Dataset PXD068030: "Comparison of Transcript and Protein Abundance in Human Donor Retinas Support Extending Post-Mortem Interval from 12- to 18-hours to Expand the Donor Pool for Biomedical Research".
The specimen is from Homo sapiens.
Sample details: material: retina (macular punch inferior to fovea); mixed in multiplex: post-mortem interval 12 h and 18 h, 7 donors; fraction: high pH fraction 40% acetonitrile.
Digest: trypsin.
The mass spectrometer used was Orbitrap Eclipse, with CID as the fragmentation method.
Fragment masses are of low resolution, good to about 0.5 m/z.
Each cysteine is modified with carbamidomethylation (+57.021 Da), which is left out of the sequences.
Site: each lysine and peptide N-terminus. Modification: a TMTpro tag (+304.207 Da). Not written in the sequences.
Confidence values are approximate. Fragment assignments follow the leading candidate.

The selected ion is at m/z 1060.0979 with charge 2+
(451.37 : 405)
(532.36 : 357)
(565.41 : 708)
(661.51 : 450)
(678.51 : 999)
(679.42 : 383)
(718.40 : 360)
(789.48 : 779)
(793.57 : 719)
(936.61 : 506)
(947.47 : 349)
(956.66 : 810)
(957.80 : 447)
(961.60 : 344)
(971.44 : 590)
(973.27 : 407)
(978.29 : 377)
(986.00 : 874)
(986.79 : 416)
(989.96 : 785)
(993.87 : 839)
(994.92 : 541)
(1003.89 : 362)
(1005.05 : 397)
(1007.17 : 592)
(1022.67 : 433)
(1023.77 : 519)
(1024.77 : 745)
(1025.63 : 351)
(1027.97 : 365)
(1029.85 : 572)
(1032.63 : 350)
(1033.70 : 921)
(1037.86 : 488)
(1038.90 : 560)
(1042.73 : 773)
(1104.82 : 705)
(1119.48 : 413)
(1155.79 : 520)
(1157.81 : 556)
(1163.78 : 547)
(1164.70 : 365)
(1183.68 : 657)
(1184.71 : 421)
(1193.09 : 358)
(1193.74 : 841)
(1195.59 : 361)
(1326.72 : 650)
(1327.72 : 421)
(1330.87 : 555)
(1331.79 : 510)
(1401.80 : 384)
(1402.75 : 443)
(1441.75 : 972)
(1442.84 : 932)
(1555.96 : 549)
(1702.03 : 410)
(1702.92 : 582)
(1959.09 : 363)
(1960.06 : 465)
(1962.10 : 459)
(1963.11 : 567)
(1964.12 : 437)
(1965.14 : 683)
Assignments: y3 at 678.51 | b9 at 1441.75 | b9 isotope at 1442.84 | y5 at 956.66 | b4 at 789.48 | y4 at 793.57 | y2 at 565.41 | y7 at 1183.68 | b8 at 1326.72 | y8 at 1330.87 | b7 at 1163.78 | y8 isotope at 1331.79 | b5 at 936.61 | y5 isotope at 957.80 | y7 isotope at 1184.71 | b8 isotope at 1327.72 | y11 at 1702.03 | y1 at 451.37 | y9 at 1401.80 | y3 isotope at 679.42 | b7 isotope at 1164.70 | b3 at 718.40 | b2 at 532.36 | b6-H2O at 1032.63
Best candidate: LNWAFNLYDLNK
ID confidence: about even, 50%
Runners-up: LNWAFNLYDINK (about even, 50%)
The I/L forms fit the peaks equally well.
Neutral mass: 2118.181 Da